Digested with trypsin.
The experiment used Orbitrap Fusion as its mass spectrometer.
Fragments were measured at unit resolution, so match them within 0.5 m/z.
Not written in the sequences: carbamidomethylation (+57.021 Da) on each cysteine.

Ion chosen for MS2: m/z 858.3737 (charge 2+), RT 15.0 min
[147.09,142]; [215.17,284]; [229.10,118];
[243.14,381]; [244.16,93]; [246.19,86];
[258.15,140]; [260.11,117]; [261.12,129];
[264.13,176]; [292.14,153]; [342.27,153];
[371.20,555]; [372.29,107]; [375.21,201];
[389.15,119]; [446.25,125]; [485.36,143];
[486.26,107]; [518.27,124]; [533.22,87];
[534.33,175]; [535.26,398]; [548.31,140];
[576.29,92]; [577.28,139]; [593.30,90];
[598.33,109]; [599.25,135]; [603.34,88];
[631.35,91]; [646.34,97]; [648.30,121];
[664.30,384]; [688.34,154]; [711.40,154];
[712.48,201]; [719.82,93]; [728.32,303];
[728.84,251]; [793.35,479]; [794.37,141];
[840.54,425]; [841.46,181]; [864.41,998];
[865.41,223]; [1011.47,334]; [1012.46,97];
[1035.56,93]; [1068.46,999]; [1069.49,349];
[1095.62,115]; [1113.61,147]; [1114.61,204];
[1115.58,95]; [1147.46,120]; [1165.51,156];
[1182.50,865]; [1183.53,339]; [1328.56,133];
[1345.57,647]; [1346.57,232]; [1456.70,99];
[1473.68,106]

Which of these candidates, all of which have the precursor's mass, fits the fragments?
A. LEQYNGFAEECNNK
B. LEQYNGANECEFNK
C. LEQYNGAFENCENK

A
A count of matched b and y ions gives 16 for A, 11 for B and 13 for C.

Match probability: 99%
Annotated peaks:
y1: 147.09
a2: 215.17
b2: 243.14
y2: 261.12
b3: 371.20
b3 iso1: 372.29
y3: 375.21
y4-NH3: 518.27
b4: 534.33
y4: 535.26
b5-NH3: 631.35
y5-H2O: 646.34
b5: 648.30
y5: 664.30
b6-NH3: 688.34
y6: 793.35
y6 iso1: 794.37
y7: 864.41
y7 iso1: 865.41
y8: 1011.47
y8 iso1: 1012.46
b9-NH3: 1035.56
y9: 1068.46
y9 iso1: 1069.49
y10-NH3: 1165.51
y10: 1182.50
y10 iso1: 1183.53
y11-NH3: 1328.56
y11: 1345.57
y11 iso1: 1346.57
y12: 1473.68